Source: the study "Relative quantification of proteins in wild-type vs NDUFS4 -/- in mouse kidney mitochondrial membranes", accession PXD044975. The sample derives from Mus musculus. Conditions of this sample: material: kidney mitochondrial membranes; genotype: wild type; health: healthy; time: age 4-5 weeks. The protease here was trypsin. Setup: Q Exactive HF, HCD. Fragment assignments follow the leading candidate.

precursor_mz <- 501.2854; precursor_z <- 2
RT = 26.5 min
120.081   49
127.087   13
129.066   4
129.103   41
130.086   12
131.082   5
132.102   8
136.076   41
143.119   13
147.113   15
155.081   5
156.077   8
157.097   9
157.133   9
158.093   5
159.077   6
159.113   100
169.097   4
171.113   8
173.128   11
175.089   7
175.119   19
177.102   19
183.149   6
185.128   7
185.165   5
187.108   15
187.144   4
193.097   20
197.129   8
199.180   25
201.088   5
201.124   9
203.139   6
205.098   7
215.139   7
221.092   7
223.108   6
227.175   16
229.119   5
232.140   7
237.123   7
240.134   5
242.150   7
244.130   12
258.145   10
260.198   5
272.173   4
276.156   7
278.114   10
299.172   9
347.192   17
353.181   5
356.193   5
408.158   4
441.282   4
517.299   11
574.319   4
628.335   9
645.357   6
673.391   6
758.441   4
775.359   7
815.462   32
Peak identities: 129.103 is y1-H2O; 130.086 is y1-NH3; 147.113 is y1; 159.113 is a2; 169.097 is b2-H2O; 187.108 is b2; 242.150 is internal GIA; 244.130 is b3; 258.145 is y2-H2O; 276.156 is y2; 299.172 is internal GLQ; 347.192 is y3; 356.193 is internal GLQG; 517.299 is y5; 628.335 is y6-NH3; 645.357 is y6; 758.441 is y7; 815.462 is y8
Suggested sequence: SVGLQGIAEK
How sure: secure, 99%
Modifications: none
Elemental formula: C43H76N12O15
Monoisotopic mass: 1000.5553 Da
Error: +0.9 ppm
Matched intensity: 41%
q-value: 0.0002
Protein's organism: Mus musculus
Observed mass: 1000.556 Da
Order not shown by the fragments: S1-V2, G6-I7